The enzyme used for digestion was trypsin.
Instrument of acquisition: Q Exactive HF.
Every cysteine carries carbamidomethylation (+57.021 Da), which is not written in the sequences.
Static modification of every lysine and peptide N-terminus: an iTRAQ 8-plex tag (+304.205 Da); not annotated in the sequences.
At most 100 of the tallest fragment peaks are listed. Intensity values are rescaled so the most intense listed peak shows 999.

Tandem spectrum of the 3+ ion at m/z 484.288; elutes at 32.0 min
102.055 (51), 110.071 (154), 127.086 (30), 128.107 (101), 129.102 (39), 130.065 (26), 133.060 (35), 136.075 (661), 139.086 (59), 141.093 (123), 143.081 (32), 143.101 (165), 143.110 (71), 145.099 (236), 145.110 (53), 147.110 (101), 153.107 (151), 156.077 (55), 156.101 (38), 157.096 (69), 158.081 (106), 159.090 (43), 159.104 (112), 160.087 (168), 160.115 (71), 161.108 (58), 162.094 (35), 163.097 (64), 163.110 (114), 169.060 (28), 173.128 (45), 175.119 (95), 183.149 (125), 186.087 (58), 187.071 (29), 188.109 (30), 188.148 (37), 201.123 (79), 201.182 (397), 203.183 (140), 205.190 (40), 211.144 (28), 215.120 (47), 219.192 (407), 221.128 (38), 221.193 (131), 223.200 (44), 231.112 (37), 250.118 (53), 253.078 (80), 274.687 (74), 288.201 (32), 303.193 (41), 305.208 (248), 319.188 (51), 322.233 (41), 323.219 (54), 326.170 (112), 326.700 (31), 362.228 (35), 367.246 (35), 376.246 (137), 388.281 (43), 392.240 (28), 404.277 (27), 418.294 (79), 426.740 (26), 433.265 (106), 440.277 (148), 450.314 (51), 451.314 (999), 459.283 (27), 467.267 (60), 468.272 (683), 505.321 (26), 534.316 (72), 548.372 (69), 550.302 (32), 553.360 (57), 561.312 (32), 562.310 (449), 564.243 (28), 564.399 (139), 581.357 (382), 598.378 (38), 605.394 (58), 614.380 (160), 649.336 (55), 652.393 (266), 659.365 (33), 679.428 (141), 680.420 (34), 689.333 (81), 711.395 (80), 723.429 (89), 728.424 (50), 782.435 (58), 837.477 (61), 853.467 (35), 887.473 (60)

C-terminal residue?
K, lysine.

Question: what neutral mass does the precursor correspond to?
Taking the proton mass 1.00728 off the m/z and then multiplying by 3 gives 1449.842 Da.

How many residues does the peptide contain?
Residues: 7.

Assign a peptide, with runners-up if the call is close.
YIAANYK (prob. 0.99)

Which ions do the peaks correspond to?
* 451.314 = y1
* 614.380 = y2
* 728.424 = y3
* 468.272 = b1
* 581.357 = b2
* 652.393 = b3
* 723.429 = b4
* 837.477 = b5
* 711.395 = y3-NH3
* 782.435 = y4-NH3
* 853.467 = y5-NH3
* 440.277 = a1
* 553.360 = a2
* 136.075 = Y immonium

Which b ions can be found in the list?
b1, b2, b3, b4 and b5.

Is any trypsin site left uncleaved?
No site was missed.